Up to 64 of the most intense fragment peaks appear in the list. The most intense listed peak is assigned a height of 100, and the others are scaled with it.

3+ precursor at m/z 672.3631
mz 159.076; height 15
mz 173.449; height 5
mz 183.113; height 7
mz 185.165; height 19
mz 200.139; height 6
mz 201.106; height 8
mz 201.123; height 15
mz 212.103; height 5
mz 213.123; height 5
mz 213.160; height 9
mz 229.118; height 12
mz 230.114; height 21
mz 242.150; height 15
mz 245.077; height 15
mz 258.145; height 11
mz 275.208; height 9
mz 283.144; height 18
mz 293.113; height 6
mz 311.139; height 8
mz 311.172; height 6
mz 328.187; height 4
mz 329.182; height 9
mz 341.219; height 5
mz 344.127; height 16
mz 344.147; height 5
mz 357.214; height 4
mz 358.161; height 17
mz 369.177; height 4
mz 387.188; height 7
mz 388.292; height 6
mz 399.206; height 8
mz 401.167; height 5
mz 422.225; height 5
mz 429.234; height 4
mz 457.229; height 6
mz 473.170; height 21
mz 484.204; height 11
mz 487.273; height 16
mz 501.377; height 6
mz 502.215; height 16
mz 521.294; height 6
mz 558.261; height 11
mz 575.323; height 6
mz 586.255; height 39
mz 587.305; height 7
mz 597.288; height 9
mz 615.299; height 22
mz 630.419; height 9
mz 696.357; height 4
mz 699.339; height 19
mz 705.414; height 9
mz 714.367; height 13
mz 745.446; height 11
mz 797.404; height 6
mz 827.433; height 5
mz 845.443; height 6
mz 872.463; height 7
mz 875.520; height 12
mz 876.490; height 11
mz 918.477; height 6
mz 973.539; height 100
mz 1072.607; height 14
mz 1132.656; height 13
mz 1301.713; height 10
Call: TGVEDIVTQVPMDELIKK
Assignment confidence: 99%
Not ruled out: none close
Modified residues: none | Precursor mass error: +0.9 ppm | Intensity explained: 77% | Bonds covered: 14 of 17 | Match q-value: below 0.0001 | Protein match: 4-phosphoerythronate dehydrogenase (pdxB, D5RE86) | Observed mass: 2014.067 Da | Residues the ladder does not order: T1-G2, T8-Q9
Peak labels:
| m/z | ion |
|---|---|
| 159.076 | b2 |
| 183.113 | int. VT-18 |
| 185.165 | int. IV-28 |
| 201.123 | int. VT |
| 212.103 | int. TQ-18 |
| 213.160 | int. IV |
| 229.118 | int. VE |
| 230.114 | int. TQ |
| 245.077 | int. ED |
| 258.145 | b3 |
| 275.208 | y2 |
| 311.172 | int. VTQ-18 |
| 328.187 | int. DIV |
| 329.182 | int. VTQ |
| 344.127 | int. PMD |
| 344.147 | int. VED |
| 358.161 | int. EDI |
| 369.177 | b4-18 |
| 387.188 | b4 |
| 388.292 | y3 |
| 401.167 | int. GVED |
| 429.234 | int. DIVT |
| 457.229 | int. VEDI |
| 473.170 | int. PMDE |
| 484.204 | b5-18 |
| 487.273 | y8(2+) |
| 501.377 | y4 |
| 502.215 | b5 |
| 586.255 | int. PMDEL |
| 587.305 | a6 |
| 597.288 | b6-18 |
| 615.299 | b6 |
| 630.419 | y5 |
| 696.357 | b7-18 |
| 699.339 | int. PMDELI |
| 714.367 | b7 |
| 745.446 | y6 |
| 797.404 | b8-18 |
| 876.490 | y7 |
| 973.539 | y8 |
| 1072.607 | y9 |
| 1301.713 | y11 |

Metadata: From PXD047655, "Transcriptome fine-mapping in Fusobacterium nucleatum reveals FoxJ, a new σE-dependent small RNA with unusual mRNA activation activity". Taxon: Fusobacterium nucleatum subsp. nucleatum ATCC 23726. Conditions of this sample: strain: ATCC 23726; material: cells; genome: NZ_CP028109.1. Protease used: trypsin. Instrument: Orbitrap Fusion; fragmentation: HCD.